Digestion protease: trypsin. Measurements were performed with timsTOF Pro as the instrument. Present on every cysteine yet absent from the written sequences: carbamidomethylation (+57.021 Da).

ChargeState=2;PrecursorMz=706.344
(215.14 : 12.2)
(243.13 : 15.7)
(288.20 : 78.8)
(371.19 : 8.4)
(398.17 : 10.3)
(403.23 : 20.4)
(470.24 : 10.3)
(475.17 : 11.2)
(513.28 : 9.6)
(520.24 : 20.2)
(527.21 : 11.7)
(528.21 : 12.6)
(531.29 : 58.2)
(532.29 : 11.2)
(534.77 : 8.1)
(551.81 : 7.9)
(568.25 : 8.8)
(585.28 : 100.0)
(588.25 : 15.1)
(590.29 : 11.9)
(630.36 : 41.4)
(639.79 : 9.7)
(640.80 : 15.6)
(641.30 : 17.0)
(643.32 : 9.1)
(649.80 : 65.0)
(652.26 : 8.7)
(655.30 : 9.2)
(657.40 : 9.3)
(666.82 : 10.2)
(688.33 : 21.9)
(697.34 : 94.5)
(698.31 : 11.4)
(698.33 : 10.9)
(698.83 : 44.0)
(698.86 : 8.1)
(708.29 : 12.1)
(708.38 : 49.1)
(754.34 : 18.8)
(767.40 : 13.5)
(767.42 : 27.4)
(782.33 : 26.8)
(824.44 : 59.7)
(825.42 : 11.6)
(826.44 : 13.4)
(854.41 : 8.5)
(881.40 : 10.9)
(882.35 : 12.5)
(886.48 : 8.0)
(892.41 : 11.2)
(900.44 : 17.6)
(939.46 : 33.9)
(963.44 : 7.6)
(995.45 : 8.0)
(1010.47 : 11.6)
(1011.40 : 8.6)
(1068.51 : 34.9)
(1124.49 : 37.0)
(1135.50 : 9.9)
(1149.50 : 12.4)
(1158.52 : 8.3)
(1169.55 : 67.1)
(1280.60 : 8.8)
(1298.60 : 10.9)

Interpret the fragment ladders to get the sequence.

The 2+ precursor ion, m/z 706.344, has neutral mass 1410.673 Da.

The y ions, taken from the C-terminus, build up from water plus a proton (19.018):
y2 288.20: +269.18 = maybe L/I + R; order not shown
y3 403.23: +115.03 = D
y4 531.29: +128.06 = Q
y5 630.36: +99.07 = V
y6 767.42: +137.06 = H
y7 824.44: +57.02 = G
y8 939.46: +115.02 = D
y9 1068.51: +129.05 = E
y10 1169.55: +101.04 = T
y11 1298.60: +129.05 = E
End of the y ladder to MH+: 113.08 = L/I

Reading the b ions from the N-terminus, with a proton (1.007) as the start:
b2 243.13: +242.12 = maybe E + L/I, or K + N; order not shown
b? 588.25: +345.12 = a gap (residues unknown)
b? 782.33: +194.08 = maybe G + H; order not shown
b? 881.40: +99.07 = V
b? 1124.49: +243.09 = maybe D + Q, or E + N, or G + W; order not shown
From the end of the b ladder to the whole peptide (MH+, less water): 269.18 = maybe L/I + R; order not shown

The steps fix LETEDGHVQD<269.18>, where a mass stands for residues that they leave open. L is written for L/I.

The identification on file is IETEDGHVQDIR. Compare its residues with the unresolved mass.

IR weighs 269.185, for the gap of 269.18.
Calculated mass 1410.674 Da; observed 1410.673 Da.

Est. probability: 0.99
Fragment annotation:
- 215.14: a2
- 243.13: b2
- 288.20: y2
- 403.23: y3
- 470.24: y8++
- 475.17: internal ETED
- 513.28: y4-H2O
- 531.29: y4
- 534.77: y9++
- 585.28: y10++
- 588.25: b5
- 630.36: y5
- 640.80: y11-H2O++
- 641.30: y11-NH3++
- 649.80: y11++
- 697.34: prec-H2O++
- 754.34: a7
- 767.42: y6
- 782.33: b7
- 824.44: y7
- 881.40: b8
- 939.46: y8
- 1068.51: y9
- 1124.49: b10
- 1169.55: y10
- 1280.60: y11-H2O
- 1298.60: y11